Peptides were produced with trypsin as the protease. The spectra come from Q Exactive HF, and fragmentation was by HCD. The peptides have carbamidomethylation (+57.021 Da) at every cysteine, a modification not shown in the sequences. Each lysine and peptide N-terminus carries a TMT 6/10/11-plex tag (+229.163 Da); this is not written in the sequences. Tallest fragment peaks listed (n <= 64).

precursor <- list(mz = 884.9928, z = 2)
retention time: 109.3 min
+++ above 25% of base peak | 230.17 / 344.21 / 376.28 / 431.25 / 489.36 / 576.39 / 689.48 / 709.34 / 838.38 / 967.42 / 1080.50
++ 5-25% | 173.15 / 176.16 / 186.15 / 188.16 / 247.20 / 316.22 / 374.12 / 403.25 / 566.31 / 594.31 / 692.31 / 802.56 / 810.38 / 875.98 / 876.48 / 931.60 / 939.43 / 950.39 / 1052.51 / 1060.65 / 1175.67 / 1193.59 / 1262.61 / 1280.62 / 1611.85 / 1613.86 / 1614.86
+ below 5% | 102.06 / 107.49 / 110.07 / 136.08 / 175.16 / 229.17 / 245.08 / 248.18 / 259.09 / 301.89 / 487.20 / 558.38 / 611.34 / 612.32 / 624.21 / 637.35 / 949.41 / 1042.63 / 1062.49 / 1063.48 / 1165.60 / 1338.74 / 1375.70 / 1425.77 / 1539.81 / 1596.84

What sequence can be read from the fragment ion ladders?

Precursor record: m/z 884.9928 | charge 2+ | neutral mass 1767.971 Da.

y series | from C-terminus | start H2O + H+ (19.018):
y1 376.28: +357.26 = K(+229.16)
y2 489.36: +113.08 = L/I
y3 576.39: +87.03 = S
y4 689.48: +113.09 = L/I
y5 802.56: +113.08 = L/I
y6 931.60: +129.04 = E
y7 1060.65: +129.05 = E
y8 1175.67: +115.02 = D
y9 1338.74: +163.07 = Y
y10 1425.77: +87.03 = S
Subtract the last y ion from the whole peptide (MH+): 343.21 = N with the terminal +229.16

b series, read from the N-terminus, starting from a proton (1.007):
b1 344.21: +343.20 = N with the terminal +229.16
b2 431.25: +87.04 = S
b3 594.31: +163.06 = Y
b4 709.34: +115.03 = D
b5 838.38: +129.04 = E
b6 967.42: +129.04 = E
b7 1080.50: +113.08 = L/I
b8 1193.59: +113.09 = L/I
b9 1280.62: +87.03 = S
From: last b ion; to: whole peptide (MH+ - H2O); difference: 470.35 = perhaps K(+229.16) + L/I (order unknown)

Assigned peptide NSYDEEIISLK, theoretical mass 1767.966 Da. Caveat: nothing in these steps tells L from I.

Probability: 0.99
Identified fragments: imm E 102.06; imm Y 136.08; cleaved tag 230.17; internal-DE 245.08; internal-EE 259.09; a1 316.22; b1 344.21; internal-DEE 374.12; y1 376.28; a2 403.25; b2 431.25; internal-DEEI 487.20; y2 489.36; y3-H2O 558.38; a3 566.31; y3 576.39; b3 594.31; y4 689.48; b4-NH3 692.31; b4 709.34; y5 802.56; a5 810.38; b5 838.38; precursor-H2O(2+) 875.98; precursor-NH3(2+) 876.48; y6 931.60; a6 939.43; b6-H2O 949.41; b6-NH3 950.39; b6 967.42; y7-H2O 1042.63; a7 1052.51; y7 1060.65; b7-H2O 1062.49; b7-NH3 1063.48; b7 1080.50; a8 1165.60; y8 1175.67; b8 1193.59; b9-H2O 1262.61; b9 1280.62; y9 1338.74; b10-H2O 1375.70; y10 1425.77